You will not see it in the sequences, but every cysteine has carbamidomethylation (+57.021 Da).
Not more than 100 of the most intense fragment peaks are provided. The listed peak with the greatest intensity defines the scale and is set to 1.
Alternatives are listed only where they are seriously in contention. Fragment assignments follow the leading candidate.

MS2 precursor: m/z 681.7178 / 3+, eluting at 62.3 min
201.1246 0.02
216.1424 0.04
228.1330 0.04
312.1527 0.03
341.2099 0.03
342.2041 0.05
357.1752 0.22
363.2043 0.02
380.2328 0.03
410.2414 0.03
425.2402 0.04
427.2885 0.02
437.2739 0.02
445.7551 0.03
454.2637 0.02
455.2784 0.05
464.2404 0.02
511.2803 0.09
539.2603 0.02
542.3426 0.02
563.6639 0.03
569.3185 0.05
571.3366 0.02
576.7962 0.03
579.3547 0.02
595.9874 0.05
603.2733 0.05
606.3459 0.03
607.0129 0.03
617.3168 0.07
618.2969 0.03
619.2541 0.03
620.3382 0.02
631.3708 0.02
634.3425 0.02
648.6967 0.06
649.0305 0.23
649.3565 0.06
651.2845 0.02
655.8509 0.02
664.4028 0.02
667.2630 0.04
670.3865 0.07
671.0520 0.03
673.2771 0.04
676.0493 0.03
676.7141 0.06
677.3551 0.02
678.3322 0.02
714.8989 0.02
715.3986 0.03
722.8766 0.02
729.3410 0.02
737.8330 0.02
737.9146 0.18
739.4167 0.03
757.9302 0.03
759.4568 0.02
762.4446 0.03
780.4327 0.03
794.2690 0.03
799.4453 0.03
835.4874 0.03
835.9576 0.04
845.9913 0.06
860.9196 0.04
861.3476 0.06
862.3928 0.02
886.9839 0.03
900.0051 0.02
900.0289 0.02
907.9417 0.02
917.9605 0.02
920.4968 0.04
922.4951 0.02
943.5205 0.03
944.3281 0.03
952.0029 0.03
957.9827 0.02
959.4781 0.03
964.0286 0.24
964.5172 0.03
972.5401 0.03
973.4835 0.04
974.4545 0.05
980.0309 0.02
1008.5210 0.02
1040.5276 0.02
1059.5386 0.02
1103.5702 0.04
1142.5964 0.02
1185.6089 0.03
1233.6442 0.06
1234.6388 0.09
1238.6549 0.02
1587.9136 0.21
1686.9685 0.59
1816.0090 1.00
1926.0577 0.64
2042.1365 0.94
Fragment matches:
b2: 228.1330
int(EVI): 342.2041
b3: 357.1752
y6²⁺: 380.2328
int(IKPD): 454.2637
y8²⁺: 511.2803
b5: 569.3185
int(PDFDK): 603.2733
y10²⁺: 617.3168
y5: 631.3708
b11-NH3²⁺: 634.3425
y16³⁺: 648.6967
b6-H2O: 664.4028
p-NH3³⁺: 676.0493
y12²⁺: 737.9146
y6: 759.4568
y14-NH3²⁺: 835.4874
y15-NH3²⁺: 900.0051
y16-NH3²⁺: 964.0286
y16²⁺: 972.5401
y10: 1233.6442
y13: 1587.9136
y14: 1686.9685
y15: 1816.0090
y16-H2O: 1926.0577
Candidate: VQEVIIKPDFDKEEILK 0.99
Molecular formula: C94H155N21O29
Calculated monoisotopic mass: 2042.1300 Da
From protein: P-type Zn(2+) transporter (SAMN05444388_104240, A0A1M5MP94)
Location: 377-393
Protein's organism: Flavobacterium johnsoniae
Residues whose order the peaks leave open: I6-K7, P8-D9, F10-D11, E13-K17

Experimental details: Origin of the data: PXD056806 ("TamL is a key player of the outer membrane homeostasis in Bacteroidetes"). This one is from Flavobacterium johnsoniae. Experimental condition: medium: CYE medium. Protein cleavage by trypsin. Data acquired on timsTOF Pro.